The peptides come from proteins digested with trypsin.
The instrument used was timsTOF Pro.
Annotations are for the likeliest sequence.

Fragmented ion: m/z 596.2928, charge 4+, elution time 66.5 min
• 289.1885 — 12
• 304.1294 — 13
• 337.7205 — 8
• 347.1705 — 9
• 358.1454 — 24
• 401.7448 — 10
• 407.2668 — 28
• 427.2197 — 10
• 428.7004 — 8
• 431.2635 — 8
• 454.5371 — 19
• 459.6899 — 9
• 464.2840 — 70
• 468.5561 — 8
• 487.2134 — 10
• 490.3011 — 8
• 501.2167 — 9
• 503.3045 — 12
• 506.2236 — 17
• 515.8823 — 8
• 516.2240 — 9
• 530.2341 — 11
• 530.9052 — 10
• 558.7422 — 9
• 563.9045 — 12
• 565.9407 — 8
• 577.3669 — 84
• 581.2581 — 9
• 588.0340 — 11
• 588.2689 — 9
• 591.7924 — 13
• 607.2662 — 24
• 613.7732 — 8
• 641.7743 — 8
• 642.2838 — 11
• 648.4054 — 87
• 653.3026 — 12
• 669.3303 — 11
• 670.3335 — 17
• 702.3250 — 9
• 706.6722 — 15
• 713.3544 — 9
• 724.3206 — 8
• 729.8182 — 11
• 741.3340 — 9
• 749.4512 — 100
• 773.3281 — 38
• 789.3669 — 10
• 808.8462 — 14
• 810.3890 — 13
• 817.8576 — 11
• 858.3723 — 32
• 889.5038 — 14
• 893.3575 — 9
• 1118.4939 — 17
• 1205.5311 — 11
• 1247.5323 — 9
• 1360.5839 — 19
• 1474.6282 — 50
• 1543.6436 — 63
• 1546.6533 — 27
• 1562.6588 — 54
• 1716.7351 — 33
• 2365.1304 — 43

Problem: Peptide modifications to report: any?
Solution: Nope.

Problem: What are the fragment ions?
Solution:
  407.2668 y3 +FLK
  464.2840 y4 +G
  577.3669 y5 +I
  289.1885 y5++
  648.4054 y6 +A
  749.4512 y7 +T
  358.1454 b3 +PME
  607.2662 b10++
  1360.5839 b11 +F
  1562.6588 b13 +DS
  401.7448 y8-H2O++
  889.5038 y9-H2O
  653.3026 b6-NH3
  789.3669 b7-H2O
  773.3281 b13-NH3++
  808.8462 b14-NH3++
  1716.7351 b15-H2O
  591.7924 prec-H2O++++
  431.2635 int(IGFL)

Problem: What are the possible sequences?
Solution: PMEPSKHQYDFDSATAIGFLK (prob. 0.99)

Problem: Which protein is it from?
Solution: Xylose isomerase (xylA, A0A1J7CRB4), residues 240 to 260.